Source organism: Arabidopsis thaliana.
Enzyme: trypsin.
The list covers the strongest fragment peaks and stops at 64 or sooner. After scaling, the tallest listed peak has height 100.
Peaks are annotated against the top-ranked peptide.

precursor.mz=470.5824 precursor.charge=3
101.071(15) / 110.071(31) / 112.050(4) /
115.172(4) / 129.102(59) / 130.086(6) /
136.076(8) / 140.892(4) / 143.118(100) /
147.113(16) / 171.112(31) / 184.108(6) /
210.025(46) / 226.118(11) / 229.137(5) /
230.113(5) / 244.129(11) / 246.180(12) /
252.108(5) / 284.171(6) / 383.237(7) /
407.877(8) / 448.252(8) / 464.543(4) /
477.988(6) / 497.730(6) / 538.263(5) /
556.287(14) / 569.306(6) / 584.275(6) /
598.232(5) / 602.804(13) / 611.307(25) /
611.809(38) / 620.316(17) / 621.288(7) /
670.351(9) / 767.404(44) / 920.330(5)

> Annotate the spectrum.
* 101.071 = imm. Q
* 110.071 = imm. H
* 129.102 = y1-H2O+
* 130.086 = y1-NH3+
* 143.118 = a2+
* 147.113 = y1+
* 171.112 = b2+
* 230.113 = int. QT
* 244.129 = int. DK
* 246.180 = y2+
* 383.237 = y3+
* 448.252 = y8++
* 556.287 = y10++
* 569.306 = y5+
* 611.307 = y11-H2O++
* 611.809 = y11-NH3++
* 620.316 = y11++
* 670.351 = y6+
* 767.404 = y7+

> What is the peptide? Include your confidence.
AVQTDKPTGEHVK (prob. 0.99)

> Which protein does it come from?
DEAD-box ATP-dependent RNA helicase 26 (RH26, Q9FNM7), residues 361 to 373 (shared; other genes: 2).